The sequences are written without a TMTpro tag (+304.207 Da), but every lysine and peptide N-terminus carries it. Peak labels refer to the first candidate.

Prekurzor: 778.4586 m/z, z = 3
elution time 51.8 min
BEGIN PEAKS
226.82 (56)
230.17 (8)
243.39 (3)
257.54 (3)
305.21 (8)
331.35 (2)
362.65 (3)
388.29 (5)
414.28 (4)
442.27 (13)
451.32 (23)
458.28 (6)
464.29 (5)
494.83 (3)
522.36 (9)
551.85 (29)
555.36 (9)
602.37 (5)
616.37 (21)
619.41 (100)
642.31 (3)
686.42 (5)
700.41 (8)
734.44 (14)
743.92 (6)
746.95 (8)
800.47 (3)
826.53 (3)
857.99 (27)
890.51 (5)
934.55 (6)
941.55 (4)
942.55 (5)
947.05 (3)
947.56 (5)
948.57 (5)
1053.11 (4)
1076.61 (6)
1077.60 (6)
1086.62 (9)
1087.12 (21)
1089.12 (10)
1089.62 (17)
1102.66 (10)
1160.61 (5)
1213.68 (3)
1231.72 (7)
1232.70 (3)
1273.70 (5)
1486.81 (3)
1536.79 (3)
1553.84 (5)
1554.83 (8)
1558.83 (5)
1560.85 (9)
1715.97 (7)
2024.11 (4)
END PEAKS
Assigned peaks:
tag ion 305.21
a1 414.28
b1 442.27
y1 451.32
y2 522.36
b4^2 551.85
b2 555.36
b5^2 616.37
y3 619.41
b7^2 700.41
y4 734.44
b8^2 743.92
b9^2 800.47
b10^2 857.99
y6 934.55
y9-H2O 1213.68
b5 1231.72
Possible identities: {"HIKDEPASLDPAK": "99%"}
Modifications: only the fixed ones; Elemental formula: C86[13C]21H176N20[15N]6O30; Calculated mass: 2332.3572 Da; Precursor error: -1.4 ppm; Intensity explained: 50%; Bonds covered: 10 of 12; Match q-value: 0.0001; Observed mass: 2332.354 Da; Residues the ladder does not order: K3-D4, P6-A7

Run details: Protease: trypsin. The mass spectrometer used for acquisition was Orbitrap Fusion Lumos.